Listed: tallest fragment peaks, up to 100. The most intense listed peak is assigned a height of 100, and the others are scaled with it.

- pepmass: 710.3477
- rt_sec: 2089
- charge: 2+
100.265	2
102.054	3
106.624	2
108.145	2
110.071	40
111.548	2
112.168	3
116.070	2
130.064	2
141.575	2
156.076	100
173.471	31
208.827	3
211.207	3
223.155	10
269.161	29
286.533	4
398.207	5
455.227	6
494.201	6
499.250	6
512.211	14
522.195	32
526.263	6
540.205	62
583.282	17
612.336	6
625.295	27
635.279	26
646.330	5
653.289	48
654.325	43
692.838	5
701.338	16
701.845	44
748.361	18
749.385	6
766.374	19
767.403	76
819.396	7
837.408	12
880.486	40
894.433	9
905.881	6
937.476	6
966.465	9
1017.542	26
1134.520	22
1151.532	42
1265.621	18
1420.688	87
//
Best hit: ESGEHIIAGAGELH [almost certain]
Modified residues: none
Theoretical neutral mass: 1418.6790 Da
Bonds covered: 10 of 13
Taxon: Homo sapiens
Observed mass: 1418.681 Da
What each peak is: 156.076 = y1; 269.161 = y2; 398.207 = y3; 455.227 = y4; 526.263 = y5; 583.282 = y6; 654.325 = y7; 767.403 = y8; 880.486 = y9; 1017.542 = y10; 540.205 = b5; 653.289 = b6; 766.374 = b7; 837.408 = b8; 894.433 = b9; 1151.532 = b12; 749.385 = y8-H2O; 522.195 = b5-H2O; 635.279 = b6-H2O; 748.361 = b7-H2O; 819.396 = b8-H2O; 102.054 = a1; 512.211 = a5; 625.295 = a6; 701.338 = precursor-H2O(2+); 110.071 = immonium H

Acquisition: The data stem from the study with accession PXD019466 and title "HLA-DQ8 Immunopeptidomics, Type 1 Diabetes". The sample analysed here came from Homo sapiens. Conditions of this sample: material: B lymphoblastoid cells (EBV-transformed), HLA-DQ8 immunopurified peptides; extract: anti-HLA-DQ immunoaffinity, acid elution. The peptides under study were measured in the absence of a protease digestion step. The measurements were made on Orbitrap Fusion.